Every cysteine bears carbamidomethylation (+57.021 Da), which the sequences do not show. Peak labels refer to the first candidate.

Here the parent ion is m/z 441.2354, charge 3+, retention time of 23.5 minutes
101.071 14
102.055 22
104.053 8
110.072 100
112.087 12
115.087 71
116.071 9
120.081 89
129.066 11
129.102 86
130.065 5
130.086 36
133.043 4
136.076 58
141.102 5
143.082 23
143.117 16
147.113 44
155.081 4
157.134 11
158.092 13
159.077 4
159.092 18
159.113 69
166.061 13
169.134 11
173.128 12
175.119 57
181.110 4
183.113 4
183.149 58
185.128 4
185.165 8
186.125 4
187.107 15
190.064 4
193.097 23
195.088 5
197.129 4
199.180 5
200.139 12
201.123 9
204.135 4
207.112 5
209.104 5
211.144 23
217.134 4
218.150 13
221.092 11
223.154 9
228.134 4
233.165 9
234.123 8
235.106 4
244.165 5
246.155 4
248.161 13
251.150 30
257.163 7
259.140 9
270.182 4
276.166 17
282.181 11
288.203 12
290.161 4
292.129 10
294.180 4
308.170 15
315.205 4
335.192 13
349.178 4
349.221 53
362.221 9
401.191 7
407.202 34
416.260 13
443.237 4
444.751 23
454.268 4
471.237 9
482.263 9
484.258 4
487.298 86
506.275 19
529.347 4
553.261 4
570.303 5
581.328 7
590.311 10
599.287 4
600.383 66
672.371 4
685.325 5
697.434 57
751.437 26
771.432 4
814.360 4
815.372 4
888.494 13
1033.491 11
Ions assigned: 110.072 H immonium | 120.081 F immonium | 129.102 y1-H2O | 115.087 a2 | 136.076 Y immonium | 147.113 y1 | 130.086 y1-NH3 | 751.437 y7 | 444.751 y8 2+ | 143.082 b2 | 308.170 int(HGL) | 335.192 y3 | 248.161 y2 | 888.494 y8 | 292.129 int(AGY) | 590.311 y11 2+ | 116.071 y2-NH3 2+ | 482.263 y4 | 581.328 y5 | 270.182 int(GLV)
Best match: AAGYAHGLVFSTK [very strong]
Mods: none
Precursor mass error: +1.3 ppm
Bonds covered: 8 of 12
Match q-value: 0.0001
Taxon: Homo sapiens

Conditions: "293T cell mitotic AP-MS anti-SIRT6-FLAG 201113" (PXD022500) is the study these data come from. Source species: Homo sapiens. The study asks how SIRT6 and the anaphase-promoting complex (APC/C) regulate each other during mitosis. HEK293T cells stably expressing FLAG-tagged SIRT6 or an empty vector were arrested in mitosis with paclitaxel, and anti-FLAG immunoprecipitates were analysed by affinity purification mass spectrometry to find SIRT6 interaction partners. Experimental condition: strain: HEK293T; material: cells; treatment: paclitaxel (mitotic arrest); time: mitosis; medium: DMEM with 10% fetal bovine serum; extract: anti-FLAG immunoprecipitation, in-gel digest. Digest: trypsin. Acquired on Q Exactive HF with HCD.